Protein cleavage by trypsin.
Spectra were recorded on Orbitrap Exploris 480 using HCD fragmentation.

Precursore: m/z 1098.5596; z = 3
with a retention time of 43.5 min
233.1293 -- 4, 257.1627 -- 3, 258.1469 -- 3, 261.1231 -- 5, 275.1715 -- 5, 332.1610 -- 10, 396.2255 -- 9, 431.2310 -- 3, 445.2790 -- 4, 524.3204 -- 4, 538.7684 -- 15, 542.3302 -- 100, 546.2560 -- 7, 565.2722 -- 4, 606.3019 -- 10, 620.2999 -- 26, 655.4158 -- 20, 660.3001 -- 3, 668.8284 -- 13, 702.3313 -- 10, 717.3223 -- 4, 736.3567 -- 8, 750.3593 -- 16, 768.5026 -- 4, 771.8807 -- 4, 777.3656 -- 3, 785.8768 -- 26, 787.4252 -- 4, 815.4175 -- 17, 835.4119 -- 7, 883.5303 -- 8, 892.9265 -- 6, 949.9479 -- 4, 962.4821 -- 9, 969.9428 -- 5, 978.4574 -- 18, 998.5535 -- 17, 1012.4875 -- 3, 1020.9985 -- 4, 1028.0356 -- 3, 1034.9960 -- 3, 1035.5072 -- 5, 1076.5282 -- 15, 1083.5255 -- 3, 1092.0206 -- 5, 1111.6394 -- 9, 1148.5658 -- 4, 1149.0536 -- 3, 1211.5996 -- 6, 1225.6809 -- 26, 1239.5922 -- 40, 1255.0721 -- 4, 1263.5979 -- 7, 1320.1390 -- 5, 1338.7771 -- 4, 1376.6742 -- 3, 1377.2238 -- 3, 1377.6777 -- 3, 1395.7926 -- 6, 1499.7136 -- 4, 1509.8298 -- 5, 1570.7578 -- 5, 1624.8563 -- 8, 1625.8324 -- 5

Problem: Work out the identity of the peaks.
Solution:
* 275.1715 = y2
* 445.2790 = y4
* 542.3302 = y5
* 655.4158 = y6
* 768.5026 = y7
* 883.5303 = y8
* 998.5535 = y9
* 1111.6394 = y10
* 1225.6809 = y11
* 1338.7771 = y12
* 1395.7926 = y13
* 1509.8298 = y14
* 1624.8563 = y15
* 1028.0356 = y19++
* 565.2722 = b5
* 702.3313 = b6
* 815.4175 = b7
* 962.4821 = b8
* 1076.5282 = b9
* 538.7684 = b9++
* 1239.5922 = b10
* 620.2999 = b10++
* 668.8284 = b11++
* 1499.7136 = b12
* 750.3593 = b12++
* 1570.7578 = b13
* 785.8768 = b13++
* 835.4119 = b14++
* 892.9265 = b15++
* 949.9479 = b16++
* 978.4574 = b17++
* 1034.9960 = b18++
* 1092.0206 = b19++
* 1148.5658 = b20++
* 1263.5979 = b22++
* 1320.1390 = b23++
* 1376.6742 = b24++
* 257.1627 = y2-H2O
* 258.1469 = y2-NH3
* 777.3656 = b13-NH3++
* 969.9428 = b17-NH3++
* 1255.0721 = b22-NH3++
* 787.4252 = a7
* 1211.5996 = a10
* 233.1293 = internal YP-CO
* 261.1231 = internal YP
* 332.1610 = internal PYA
* 396.2255 = internal PGLQ
* 431.2310 = internal PYAV
* 546.2560 = internal PYAVD
* 660.3001 = internal PYAVDN

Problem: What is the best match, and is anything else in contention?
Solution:
* ALNHEHIFNYPYAVDNGINLDDILPGLQK (prob. 99%)

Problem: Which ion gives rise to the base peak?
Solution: The peak at m/z 542.3302 is the ion y5, which here means the last 5 residues (PGLQK), charge 1+.

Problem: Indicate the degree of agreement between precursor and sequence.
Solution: With a calculated m/z of 1098.5578, the error comes to +1.6 ppm.